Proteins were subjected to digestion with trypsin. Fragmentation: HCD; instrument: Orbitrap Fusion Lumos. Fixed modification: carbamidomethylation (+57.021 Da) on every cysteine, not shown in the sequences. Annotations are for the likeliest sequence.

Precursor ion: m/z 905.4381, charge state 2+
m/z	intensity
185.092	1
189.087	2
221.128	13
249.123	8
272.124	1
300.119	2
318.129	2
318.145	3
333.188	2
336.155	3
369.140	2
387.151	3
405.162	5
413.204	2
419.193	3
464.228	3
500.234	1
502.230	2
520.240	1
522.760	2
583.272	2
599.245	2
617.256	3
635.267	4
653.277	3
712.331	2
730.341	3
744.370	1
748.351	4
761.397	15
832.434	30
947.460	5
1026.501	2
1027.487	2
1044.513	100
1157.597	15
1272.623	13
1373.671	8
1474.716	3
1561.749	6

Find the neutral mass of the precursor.
From (m/z − 1.00728) × 2 we get 1808.862 Da.

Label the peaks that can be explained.
333.188: y3, 464.228: y4, 761.397: y7, 832.434: y8, 947.460: y9, 1044.513: y10, 522.760: y10(2+), 1157.597: y11, 1272.623: y12, 1373.671: y13, 1474.716: y14, 1561.749: y15, 249.123: b2, 336.155: b3, 653.277: b6, 744.370: y7-NH3, 1026.501: y10-H2O, 1027.487: y10-NH3, 318.145: b3-H2O, 419.193: b4-H2O, 520.240: b5-H2O, 635.267: b6-H2O, 748.351: b7-H2O, 221.128: a2, 185.092: internal PS, 189.087: internal ST, 300.119: internal TTD-H2O, 318.129: internal TTD, 405.162: internal STTD

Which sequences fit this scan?
TFSTTDLPDAPSIMSAR (99%)

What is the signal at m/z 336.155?
That's b3 at m/z 336.155, in other words the first 3 residues (TFS), charge 1+.

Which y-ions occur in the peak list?
y3, y4, y7, y8, y9, y10, y11, y12, y13, y14 and y15.

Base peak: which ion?
The m/z 1044.513 peak is y10, meaning the last 10 residues (PDAPSIMSAR), charge 1+.